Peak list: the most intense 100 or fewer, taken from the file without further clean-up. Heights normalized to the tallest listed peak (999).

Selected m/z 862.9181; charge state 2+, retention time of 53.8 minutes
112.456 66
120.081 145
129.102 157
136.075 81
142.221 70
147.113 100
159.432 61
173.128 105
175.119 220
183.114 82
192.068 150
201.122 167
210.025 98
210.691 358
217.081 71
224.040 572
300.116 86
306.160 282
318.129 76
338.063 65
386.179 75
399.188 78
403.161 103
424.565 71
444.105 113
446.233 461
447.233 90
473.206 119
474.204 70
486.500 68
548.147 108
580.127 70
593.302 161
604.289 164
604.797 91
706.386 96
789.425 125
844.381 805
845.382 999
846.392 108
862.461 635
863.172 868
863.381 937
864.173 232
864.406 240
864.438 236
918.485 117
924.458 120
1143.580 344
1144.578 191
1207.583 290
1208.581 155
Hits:
  VTTDTPWAM[+15.9949]LFPSSR, secure
Mods: oxidation on M9
Precursor error: -1.3 ppm
Share of listed intensity explained: 22%
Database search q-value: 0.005
Peaks accounted for: 120.081 [immonium F] | 173.128 [a_2] | 175.119 [y_1] | 183.114 [b_2-H2O] | 201.122 [b_2] | 300.116 [int(TTD-H2O)] | 318.129 [int(TTD)] | 399.188 [b_4-H2O] | 446.233 [y_4] | 447.233 [y_4 isotope] | 593.302 [y_5] | 706.386 [y_6] | 789.425 [y_7-CH4SO] | 924.458 [y_8] | 1207.583 [y_10] | 1208.581 [y_10 isotope]

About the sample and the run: The proteins were cleaved with trypsin. The instrument was Q Exactive HF.